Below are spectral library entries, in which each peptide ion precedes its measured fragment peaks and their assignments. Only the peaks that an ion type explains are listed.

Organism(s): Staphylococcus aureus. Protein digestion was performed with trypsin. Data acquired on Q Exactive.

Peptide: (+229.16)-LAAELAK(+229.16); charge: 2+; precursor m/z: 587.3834
BEGIN PEAKS
mz:102.055, height:4, assignment:E immonium
mz:230.170, height:100, assignment:cleaved tag
mz:272.124, height:2, assignment:int. AAE
mz:315.259, height:20, assignment:a(1)
mz:343.254, height:29, assignment:b(1)
mz:376.276, height:54, assignment:y(1)
mz:385.209, height:1, assignment:int. AAEL
mz:386.297, height:4, assignment:a(2)
mz:414.291, height:23, assignment:b(2)
mz:429.302, height:1, assignment:y(2)-H2O
mz:447.313, height:21, assignment:y(2)
mz:457.333, height:3, assignment:a(3)
mz:485.329, height:15, assignment:b(3)
mz:560.397, height:21, assignment:y(3)
mz:578.381, height:2, assignment:precursor-H2O++
mz:614.371, height:34, assignment:b(4)
mz:671.429, height:2, assignment:y(4)-H2O
mz:689.439, height:12, assignment:y(4)
mz:699.461, height:3, assignment:a(5)
mz:727.455, height:21, assignment:b(5)
mz:760.477, height:19, assignment:y(5)
mz:770.501, height:1, assignment:a(6)
mz:798.492, height:14, assignment:b(6)
mz:831.513, height:33, assignment:y(6)
END PEAKS
Probability correct: 0.99